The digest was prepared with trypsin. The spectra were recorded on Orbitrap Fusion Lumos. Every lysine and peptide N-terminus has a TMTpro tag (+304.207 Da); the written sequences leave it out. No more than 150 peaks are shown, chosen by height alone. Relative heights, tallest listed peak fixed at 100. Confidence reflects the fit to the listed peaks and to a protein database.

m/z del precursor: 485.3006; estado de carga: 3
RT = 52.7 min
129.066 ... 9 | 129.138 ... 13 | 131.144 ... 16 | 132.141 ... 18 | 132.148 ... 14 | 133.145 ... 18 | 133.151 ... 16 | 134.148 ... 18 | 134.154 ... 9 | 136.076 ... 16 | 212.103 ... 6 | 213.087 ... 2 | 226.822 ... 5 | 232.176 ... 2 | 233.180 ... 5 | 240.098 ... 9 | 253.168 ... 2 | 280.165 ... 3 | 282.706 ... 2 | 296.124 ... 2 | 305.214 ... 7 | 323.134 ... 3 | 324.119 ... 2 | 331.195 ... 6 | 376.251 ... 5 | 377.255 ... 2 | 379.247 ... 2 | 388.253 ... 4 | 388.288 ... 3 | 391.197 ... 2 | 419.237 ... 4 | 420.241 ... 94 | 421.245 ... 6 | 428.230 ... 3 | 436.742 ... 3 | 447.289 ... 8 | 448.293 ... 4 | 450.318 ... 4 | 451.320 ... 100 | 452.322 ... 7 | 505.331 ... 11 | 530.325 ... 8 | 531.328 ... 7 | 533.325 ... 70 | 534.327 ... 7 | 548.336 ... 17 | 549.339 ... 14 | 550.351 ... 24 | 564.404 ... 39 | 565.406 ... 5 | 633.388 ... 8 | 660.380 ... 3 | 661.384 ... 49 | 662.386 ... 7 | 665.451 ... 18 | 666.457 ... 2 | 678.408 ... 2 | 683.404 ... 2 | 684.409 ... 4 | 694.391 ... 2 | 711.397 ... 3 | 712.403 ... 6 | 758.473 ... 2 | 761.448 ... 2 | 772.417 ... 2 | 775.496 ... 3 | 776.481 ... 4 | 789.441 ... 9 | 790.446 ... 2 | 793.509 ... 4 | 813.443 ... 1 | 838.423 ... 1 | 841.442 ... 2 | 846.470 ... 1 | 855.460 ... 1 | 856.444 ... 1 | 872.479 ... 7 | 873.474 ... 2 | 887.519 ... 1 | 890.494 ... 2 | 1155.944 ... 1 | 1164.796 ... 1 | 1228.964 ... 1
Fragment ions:
451.320	y_1
420.241	b_1
533.325	b_2
661.384	b_3
564.404	y_2
133.145	reporter
665.451	y_3
134.148	reporter
132.141	reporter
131.144	reporter
133.151	reporter
132.148	reporter
129.138	reporter
505.331	a_2
134.154	reporter
789.441	b_4
633.388	a_3
534.327	b_2 M+1
452.322	y_1 M+1
872.479	b_5-H2O
662.386	b_3 M+1
305.214	cleaved tag
421.245	b_1 M+1
565.406	y_2 M+1
776.481	y_4-NH3
793.509	y_4
388.253	y_4-H2O++
775.496	y_4-H2O
666.457	y_3 M+1
890.494	b_5
282.706	y_2++
761.448	a_4
772.417	b_4-NH3
790.446	b_4 M+1
Sequences that fit:
1) DIQQTIK, almost certain, 99%
Precursor mass error: +0.2 ppm
Matched intensity: 73%
Backbone bonds with an ion: 6 of 6
Measured neutral mass: 1452.880 Da